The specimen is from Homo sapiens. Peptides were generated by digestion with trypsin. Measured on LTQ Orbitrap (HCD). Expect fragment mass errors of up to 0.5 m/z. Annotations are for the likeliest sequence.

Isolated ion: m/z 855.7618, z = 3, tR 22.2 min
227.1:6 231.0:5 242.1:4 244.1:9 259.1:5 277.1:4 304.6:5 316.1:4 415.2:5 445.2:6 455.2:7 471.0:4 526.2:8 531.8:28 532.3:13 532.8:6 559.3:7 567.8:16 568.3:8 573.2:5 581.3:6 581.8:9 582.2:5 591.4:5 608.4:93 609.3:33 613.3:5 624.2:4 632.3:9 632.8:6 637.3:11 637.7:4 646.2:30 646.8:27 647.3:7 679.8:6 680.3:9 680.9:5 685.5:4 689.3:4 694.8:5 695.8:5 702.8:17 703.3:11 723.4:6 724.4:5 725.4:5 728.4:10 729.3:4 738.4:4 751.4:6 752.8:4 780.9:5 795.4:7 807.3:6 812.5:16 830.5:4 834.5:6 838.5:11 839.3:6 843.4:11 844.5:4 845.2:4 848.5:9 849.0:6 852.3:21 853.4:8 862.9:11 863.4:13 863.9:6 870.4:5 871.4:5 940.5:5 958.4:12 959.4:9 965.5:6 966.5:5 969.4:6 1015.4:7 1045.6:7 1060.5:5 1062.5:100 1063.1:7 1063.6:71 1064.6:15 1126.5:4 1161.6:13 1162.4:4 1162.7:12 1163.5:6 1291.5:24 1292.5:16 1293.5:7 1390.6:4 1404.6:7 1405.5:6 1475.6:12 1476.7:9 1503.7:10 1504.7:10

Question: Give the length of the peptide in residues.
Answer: Peptide length = 23 residues.

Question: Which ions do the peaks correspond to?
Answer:
| m/z | ion |
|---|---|
| 227.1 | b2-NH3 |
| 244.1 | b2 |
| 304.6 | y5^2 |
| 526.2 | b5 |
| 531.8 | y9^2 |
| 581.8 | b11^2 |
| 591.4 | y5-NH3 |
| 608.4 | y5 |
| 609.3 | y5+i |
| 613.3 | b6 |
| 637.3 | b12-H2O^2 |
| 646.2 | b12^2 |
| 703.3 | b13^2 |
| 723.4 | y6 |
| 728.4 | b7 |
| 729.3 | b7+i |
| 843.4 | b8 |
| 844.5 | b8+i |
| 848.5 | b16-H2O^2 |
| 852.3 | y7 |
| 853.4 | y7+i |
| 940.5 | b9-H2O |
| 958.4 | b9 |
| 965.5 | y8 |
| 966.5 | y8+i |
| 1015.4 | b10 |
| 1045.6 | y9-NH3 |
| 1062.5 | y9 |
| 1161.6 | y10 |
| 1291.5 | b12 |
| 1292.5 | b12+i |
| 1404.6 | b13 |
| 1405.5 | b13+i |
| 1503.7 | b14 |
| 1504.7 | b14+i |

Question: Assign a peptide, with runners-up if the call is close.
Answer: SRGPKSDDDGFEIVPIEDPAKHR [confident]

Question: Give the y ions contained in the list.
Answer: y5, y6, y7, y8, y9 and y10.

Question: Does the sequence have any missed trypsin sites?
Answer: It contains 3, located after R2, K5 and K21.